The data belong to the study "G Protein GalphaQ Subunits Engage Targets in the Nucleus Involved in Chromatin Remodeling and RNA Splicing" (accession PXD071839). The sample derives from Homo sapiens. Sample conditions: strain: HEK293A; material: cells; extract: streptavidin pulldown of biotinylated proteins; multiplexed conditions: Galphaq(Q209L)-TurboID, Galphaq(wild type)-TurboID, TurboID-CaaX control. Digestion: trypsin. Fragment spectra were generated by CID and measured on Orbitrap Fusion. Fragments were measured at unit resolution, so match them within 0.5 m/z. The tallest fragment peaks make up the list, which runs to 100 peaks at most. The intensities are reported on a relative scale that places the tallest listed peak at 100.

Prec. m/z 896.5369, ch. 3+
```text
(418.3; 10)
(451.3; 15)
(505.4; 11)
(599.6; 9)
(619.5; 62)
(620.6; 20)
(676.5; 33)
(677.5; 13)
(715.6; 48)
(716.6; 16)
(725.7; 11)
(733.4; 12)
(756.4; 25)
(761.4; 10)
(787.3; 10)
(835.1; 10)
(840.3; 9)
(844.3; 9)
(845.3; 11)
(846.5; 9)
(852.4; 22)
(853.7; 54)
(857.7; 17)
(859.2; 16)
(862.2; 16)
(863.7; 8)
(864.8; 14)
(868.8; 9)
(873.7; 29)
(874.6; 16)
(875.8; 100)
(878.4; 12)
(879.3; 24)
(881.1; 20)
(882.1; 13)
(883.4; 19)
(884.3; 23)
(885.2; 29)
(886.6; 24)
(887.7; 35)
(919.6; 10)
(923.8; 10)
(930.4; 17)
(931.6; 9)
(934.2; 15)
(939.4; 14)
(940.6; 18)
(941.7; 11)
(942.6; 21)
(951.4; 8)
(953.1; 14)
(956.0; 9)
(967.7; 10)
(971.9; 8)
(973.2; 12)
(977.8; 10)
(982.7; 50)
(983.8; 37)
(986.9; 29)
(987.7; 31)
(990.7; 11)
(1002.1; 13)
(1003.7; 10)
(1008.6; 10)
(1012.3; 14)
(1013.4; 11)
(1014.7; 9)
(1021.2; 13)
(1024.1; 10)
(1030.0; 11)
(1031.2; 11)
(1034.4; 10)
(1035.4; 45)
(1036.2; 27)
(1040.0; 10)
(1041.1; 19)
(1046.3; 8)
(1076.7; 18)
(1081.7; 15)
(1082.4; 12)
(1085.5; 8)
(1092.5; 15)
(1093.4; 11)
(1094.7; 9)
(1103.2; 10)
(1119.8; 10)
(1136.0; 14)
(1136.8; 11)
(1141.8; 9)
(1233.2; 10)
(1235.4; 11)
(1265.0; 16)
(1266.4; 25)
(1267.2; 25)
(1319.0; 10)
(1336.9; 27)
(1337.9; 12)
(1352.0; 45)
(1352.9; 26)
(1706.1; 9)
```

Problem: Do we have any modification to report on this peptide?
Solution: Yes. The peptide carries the following: a TMTpro tag on the N-terminus and a TMTpro tag on K20.

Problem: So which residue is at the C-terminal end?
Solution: Lysine, K.

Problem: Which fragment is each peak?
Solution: 619.5 [y3], 853.7 [y13++], 982.7 [b7], 715.6 [b4], 1352.0 [y9], 1035.4 [b17++], 983.8 [b7 M+1], 676.5 [y9++], 873.7 [b15++], 1336.9 [b11], 1352.9 [y9 M+1], 942.6 [y5], 620.6 [y3 M+1], 716.6 [b4 M+1], 451.3 [y1], 1092.5 [y18++], 1136.0 [y19++], 1337.9 [b11 M+1], 505.4 [b2], 418.3 [b1], 1706.1 [y13], 1141.8 [y7]

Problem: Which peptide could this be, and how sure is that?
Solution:
1. [+304.2071]-LSPIPAVPASVPLQAWHPAK[+304.2071] (very strong)